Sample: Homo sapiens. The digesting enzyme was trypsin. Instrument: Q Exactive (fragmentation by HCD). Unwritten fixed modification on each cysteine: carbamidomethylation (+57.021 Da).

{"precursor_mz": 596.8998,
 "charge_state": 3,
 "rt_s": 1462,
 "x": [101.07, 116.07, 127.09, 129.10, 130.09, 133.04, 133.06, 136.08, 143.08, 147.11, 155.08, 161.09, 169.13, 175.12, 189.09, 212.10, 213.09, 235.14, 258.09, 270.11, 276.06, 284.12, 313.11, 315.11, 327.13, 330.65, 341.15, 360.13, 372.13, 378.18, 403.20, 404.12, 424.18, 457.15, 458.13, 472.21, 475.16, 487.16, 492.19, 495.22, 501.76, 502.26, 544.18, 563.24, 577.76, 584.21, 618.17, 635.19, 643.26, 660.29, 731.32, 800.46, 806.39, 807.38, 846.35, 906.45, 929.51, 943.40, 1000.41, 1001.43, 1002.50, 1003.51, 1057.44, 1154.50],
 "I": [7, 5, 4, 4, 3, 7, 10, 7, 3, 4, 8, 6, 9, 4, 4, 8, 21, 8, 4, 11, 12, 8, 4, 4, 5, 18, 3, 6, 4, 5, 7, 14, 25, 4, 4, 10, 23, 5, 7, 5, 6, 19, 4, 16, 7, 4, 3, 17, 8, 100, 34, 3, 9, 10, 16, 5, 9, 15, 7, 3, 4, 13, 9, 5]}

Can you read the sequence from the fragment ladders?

With a charge of 3+, the precursor at m/z 596.8998 amounts to 1787.678 Da as a neutral molecule.

y ions, from the C-terminus, starting at water plus a proton (19.018):
y1 175.12: +156.10 = R
y3 403.20: +228.08 = perhaps M + P, or N + N (order unknown)
y4 563.24: +160.04 = C(+57.02)
y5 660.29: +97.05 = P
y6 731.32: +71.03 = A
y7 846.35: +115.03 = D
y8 943.40: +97.05 = P
y? 1057.44: +114.04 = perhaps N, or G + G
y? 1154.50: +97.06 = P
Step from the last y ion to MH+: 634.18 = a gap of unknown composition

b ions read from the N-terminal end; the starting point is a proton (1.007):
b2 276.06: +275.05 = perhaps C(+57.02) + D (order unknown)
b3 404.12: +128.06 = Q
b4 475.16: +71.04 = A
b5 635.19: +160.03 = C(+57.02)

Partial sequence: (275.05 Da)QACP(114.04 Da)PDAPC(228.08 Da)R.

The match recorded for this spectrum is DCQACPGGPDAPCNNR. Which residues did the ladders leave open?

DC[+57.0215] weighs 275.058, for the gap of 275.05.
GG weighs 114.043, for the gap of 114.04.
NN weighs 228.086, for the gap of 228.08.
Total: 1787.677 Da calculated, 1787.678 Da from the precursor.

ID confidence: high
Fragment annotation: immonium Q 101.07, PG-28 internal 127.09, immonium C(cam) 133.04, PG internal 155.08, y1 175.12, PGG internal 212.10, PD internal 213.09, CP internal 258.09, GPD internal 270.11, b2 276.06, PDA internal 284.12, CPG internal 315.11, GGPD internal 327.13, y5^2 330.65, GPDA internal 341.15, CQA internal 360.13, PCN internal 372.13, y3 403.20, b3 404.12, PGGPD internal 424.18, b4-18 457.15, b4-17 458.13, y8^2 472.21, b4 475.16, PGGPDA internal 495.22, y4 563.24, y11^2 577.76, b5-17 618.17, b5 635.19, y5-17 643.26, y5 660.29, y6 731.32, y7 846.35, y8 943.40, y10 1057.44, y11 1154.50